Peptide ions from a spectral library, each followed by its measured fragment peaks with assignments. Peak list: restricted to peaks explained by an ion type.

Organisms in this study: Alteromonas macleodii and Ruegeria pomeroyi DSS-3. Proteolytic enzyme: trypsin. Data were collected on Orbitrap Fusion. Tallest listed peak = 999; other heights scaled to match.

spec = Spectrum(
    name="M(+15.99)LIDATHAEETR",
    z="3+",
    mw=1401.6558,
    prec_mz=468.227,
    mzs=[158.092,159.077,175.119,187.071,197.128,201.123,209.105,229.118,233.132,239.114,243.113,261.125,276.167,371.677,405.210,422.201,446.892,457.720,515.234,534.251,571.775,605.288,742.346,843.395,914.434,1029.460],
    intensities=[138,74,485,81,95,73,92,164,705,103,134,110,658,585,178,138,119,174,340,398,234,999,417,150,101,155],
    assignment=["y1-NH3","internal DA-CO","y1","internal DA","b2-CH4SO","internal ID-CO","internal HA","internal ID","a2","internal TH","b2-H2O","b2","y2","y6++","y3","y7++","precursor-CH4SO+++","y8++","y9++","y4","y10++","y5","y6","y7","y8","y9"]
)
Confidence: 99%

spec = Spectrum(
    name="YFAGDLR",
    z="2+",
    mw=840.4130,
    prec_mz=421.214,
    mzs=[158.092,175.119,191.118,219.112,244.093,271.176,283.144,288.202,311.139,357.176,386.204,391.160,403.230,443.225,460.251,514.262,531.288,661.333,678.356],
    intensities=[47,188,29,23,78,74,532,999,70,17,15,15,18,15,96,29,593,14,241],
    assignment=["y1-NH3","y1","internal FA-CO","internal FA","internal AGD","y2-NH3","a2","y2","b2","internal AGDL","y3-NH3","internal FAGD","y3","y4-NH3","y4","y5-NH3","y5","y6-NH3","y6"]
)
Confidence: 99%

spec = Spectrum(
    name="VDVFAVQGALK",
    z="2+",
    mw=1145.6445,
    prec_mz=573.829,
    mzs=[157.133,171.112,185.128,186.087,187.107,191.117,215.102,219.113,219.148,228.134,242.150,247.144,257.124,260.196,285.155,286.175,299.172,314.170,318.181,331.233,356.192,362.170,370.208,388.255,417.249,433.204,446.237,499.287,516.314,532.275,615.381,686.418,833.486,932.555,1047.581],
    intensities=[62,57,76,51,422,65,958,150,284,69,40,174,133,157,48,86,64,350,128,82,114,142,94,409,40,177,55,220,347,79,539,999,999,285,222],
    assignment=["internal AL-CO","internal AV","internal AL","internal QG","a2","internal FA-CO","b2","internal FA","internal VF-CO","internal VQ","internal GAL","internal VF","internal QGA","y2","internal VQG","a3","internal AVQ","b3","internal VFA","y3","internal AVQG","internal DVF","internal QGAL","y4","y8++","internal DVFA","internal FAVQ","y5-NH3","y5","b5","y6","y7","y8","y9","y10"]
)
Confidence: 99%

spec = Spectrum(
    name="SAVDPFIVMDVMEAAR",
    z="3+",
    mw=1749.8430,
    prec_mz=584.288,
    mzs=[158.092,159.076,175.119,185.092,187.107,203.121,213.087,215.102,217.133,231.116,245.128,246.156,247.075,261.091,300.163,317.193,332.125,346.142,358.213,360.154,373.168,446.235,457.282,459.226,473.241,560.254,577.273,617.295,676.343,730.370,791.370,829.444,922.409,1021.484],
    intensities=[181,279,570,211,83,144,60,57,305,58,564,75,208,61,57,296,58,209,327,223,85,527,87,52,87,46,999,330,387,280,741,80,641,232],
    assignment=["y1-NH3","b2","y1","internal DP-CO","internal VD-CO","internal VM-CO","internal DP","internal VD","internal PF-CO","internal VM","internal PF","y2","internal MD","internal ME","y3-NH3","y3","internal MEA","internal VMD","internal PFI","internal DPF","b4","y4","internal PFIV","internal VDPF","internal DPFI","y5-NH3","y5","b6","y6","b7","y7","b8","y8","y9"]
)
Confidence: 99%

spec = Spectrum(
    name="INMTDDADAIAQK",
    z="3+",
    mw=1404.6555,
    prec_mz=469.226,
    mzs=[211.106,228.134,257.160,258.144,275.171,300.155,302.096,329.182,332.108,346.208,359.173,459.292,463.148,530.330,575.244,645.356,690.273],
    intensities=[76,625,189,437,249,167,90,91,129,999,120,497,154,384,82,424,185],
    assignment=["b2-NH3","b2","y2-H2O","y2-NH3","y2","internal DAI","internal DDA","y3-NH3","internal TDD","y3","b3","y4","internal MTDD","y5","b5","y6","b6"]
)
Confidence: 99%

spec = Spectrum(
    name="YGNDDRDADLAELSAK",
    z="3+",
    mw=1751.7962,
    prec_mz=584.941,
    mzs=[193.097,201.123,218.150,221.092,305.182,418.266,547.310,618.346,652.328,709.838,766.861,786.862,795.372,1005.355,1022.377],
    intensities=[317,566,488,356,747,487,333,591,309,148,394,211,999,155,393],
    assignment=["a2","y2-NH3","y2","b2","y3","y4","y5","y6","y12++","y13++","y14++","y15-NH3++","y15++","b9-NH3","b9"]
)
Confidence: 99%